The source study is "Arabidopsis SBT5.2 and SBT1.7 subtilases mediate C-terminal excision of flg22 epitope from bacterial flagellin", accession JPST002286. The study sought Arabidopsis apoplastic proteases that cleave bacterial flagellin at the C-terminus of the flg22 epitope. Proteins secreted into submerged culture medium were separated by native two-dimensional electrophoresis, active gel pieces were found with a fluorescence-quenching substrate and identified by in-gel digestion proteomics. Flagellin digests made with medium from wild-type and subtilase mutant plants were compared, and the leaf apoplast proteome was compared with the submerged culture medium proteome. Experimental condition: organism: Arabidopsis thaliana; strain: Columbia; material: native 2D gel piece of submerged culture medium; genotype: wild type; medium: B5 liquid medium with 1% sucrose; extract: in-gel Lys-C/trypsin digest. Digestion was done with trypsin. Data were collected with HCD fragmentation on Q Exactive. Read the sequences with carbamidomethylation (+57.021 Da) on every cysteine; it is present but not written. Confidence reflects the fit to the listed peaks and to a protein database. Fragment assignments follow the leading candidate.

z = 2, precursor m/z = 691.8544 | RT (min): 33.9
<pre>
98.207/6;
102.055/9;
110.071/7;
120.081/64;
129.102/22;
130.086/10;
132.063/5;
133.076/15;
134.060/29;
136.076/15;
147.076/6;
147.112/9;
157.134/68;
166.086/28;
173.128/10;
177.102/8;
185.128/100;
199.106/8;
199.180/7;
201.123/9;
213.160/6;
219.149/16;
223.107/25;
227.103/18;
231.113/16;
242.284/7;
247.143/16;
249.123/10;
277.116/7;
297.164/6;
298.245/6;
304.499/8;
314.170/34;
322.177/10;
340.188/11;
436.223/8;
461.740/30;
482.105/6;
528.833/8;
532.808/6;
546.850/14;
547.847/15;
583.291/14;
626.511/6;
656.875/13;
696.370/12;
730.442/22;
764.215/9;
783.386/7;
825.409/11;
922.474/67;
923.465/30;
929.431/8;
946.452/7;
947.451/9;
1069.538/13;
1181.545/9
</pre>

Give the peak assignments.
147.112 → y1
436.223 → y4
583.291 → y5
696.370 → y6
825.409 → y7
922.474 → y8
461.740 → y8++
1069.538 → y9
185.128 → b2
314.170 → b3
129.102 → y1-H2O
130.086 → y1-NH3
201.123 → y2-NH3
1181.545 → y10-NH3
157.134 → a2
199.106 → internal-PE-CO
227.103 → internal-PE
249.123 → internal-EF-CO
277.116 → internal-EF
322.177 → internal-PEL-H2O
340.188 → internal-PEL
102.055 → imm(E)
120.081 → imm(F)

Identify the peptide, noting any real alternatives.
1. ALEFPELFMSAK, probability 99%

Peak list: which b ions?
b2 and b3.

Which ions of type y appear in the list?
y1, y4, y5, y6, y7, y8 and y9.